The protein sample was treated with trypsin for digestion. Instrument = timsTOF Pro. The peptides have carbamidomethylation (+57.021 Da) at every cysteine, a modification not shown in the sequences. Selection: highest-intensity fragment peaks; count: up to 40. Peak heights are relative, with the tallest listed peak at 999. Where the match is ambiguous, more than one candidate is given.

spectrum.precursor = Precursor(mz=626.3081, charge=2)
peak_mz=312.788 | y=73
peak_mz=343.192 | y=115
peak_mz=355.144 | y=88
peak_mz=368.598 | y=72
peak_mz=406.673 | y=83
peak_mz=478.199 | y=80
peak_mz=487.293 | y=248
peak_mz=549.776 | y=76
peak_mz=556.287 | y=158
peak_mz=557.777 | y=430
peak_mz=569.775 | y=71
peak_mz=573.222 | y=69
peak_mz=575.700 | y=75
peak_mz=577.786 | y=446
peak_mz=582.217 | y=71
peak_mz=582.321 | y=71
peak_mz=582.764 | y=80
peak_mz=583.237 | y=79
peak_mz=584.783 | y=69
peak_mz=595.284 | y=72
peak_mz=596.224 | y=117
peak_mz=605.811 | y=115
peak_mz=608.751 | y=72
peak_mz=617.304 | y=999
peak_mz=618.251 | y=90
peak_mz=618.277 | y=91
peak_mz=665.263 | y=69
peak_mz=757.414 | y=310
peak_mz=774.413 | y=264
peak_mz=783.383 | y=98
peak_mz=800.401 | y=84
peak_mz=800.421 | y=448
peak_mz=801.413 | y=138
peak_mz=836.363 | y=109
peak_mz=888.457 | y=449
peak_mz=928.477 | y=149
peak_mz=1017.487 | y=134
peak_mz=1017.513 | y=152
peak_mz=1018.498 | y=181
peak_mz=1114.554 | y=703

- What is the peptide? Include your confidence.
  HPENWTLQAR (prob. 0.99)

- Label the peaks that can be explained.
  parent-H2O++: 617.304
y9: 1114.554
y7: 888.457
y9++: 557.777
y6: 774.413
y4: 487.293
y8: 1017.513
int. TLQ: 343.192
b4: 478.199

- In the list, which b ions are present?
  b4.

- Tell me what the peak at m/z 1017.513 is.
  Peak at m/z 1017.513, assigned y8: the last 8 residues (ENWTLQAR), charge 1+.